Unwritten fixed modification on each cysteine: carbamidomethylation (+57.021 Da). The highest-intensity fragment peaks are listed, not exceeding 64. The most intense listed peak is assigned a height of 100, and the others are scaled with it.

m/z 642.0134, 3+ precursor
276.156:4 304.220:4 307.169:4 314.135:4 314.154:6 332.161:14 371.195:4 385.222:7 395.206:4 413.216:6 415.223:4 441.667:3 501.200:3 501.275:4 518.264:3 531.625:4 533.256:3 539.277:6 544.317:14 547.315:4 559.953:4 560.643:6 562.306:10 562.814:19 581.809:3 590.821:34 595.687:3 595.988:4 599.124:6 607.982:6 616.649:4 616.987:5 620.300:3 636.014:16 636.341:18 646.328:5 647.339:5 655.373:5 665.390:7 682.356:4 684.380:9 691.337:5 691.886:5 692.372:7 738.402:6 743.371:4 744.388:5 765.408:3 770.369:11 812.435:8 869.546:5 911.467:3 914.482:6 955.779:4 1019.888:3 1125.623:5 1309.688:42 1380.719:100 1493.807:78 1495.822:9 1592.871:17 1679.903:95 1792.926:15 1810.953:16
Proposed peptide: LMSVLAEGPLTQHTAVTR
Match confidence: 0.99
Elemental formula: C83H142N24O26S; Calculated mass: 1923.0248 Da; Mass error: -3.3 ppm; Bonds covered: 11 of 17; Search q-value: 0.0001; Source protein: MarR-family transcriptional regulator (CCNA_02270, A0A0H3C9E7); Taxon: Caulobacter vibrioides; Observed mass: 1923.018 Da
What each peak is: 314.15 is b3-H2O, 332.16 is b3, 413.22 is b4-H2O, 531.63 is y15³⁺, 544.32 is b5, 547.32 is y5, 560.64 is y16³⁺, 562.31 is y10²⁺, 581.81 is y11-H2O²⁺, 590.82 is y11²⁺, 636.01 is precursor-H2O³⁺, 636.34 is precursor-NH3³⁺, 682.36 is y13-NH3²⁺, 684.38 is y6, 738.40 is y14-H2O²⁺, 744.39 is b7, 812.44 is y7, 1309.69 is y12, 1380.72 is y13, 1493.81 is y14, 1592.87 is y15, 1679.90 is y16, 1792.93 is y17-H2O, 1810.95 is y17

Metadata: Sample: Caulobacter vibrioides NA1000. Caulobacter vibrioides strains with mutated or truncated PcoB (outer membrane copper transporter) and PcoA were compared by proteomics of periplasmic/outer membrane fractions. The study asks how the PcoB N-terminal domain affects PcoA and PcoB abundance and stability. Sample conditions: strain: NA1000; medium: PYE. Digested with trypsin. Data acquired on timsTOF Pro.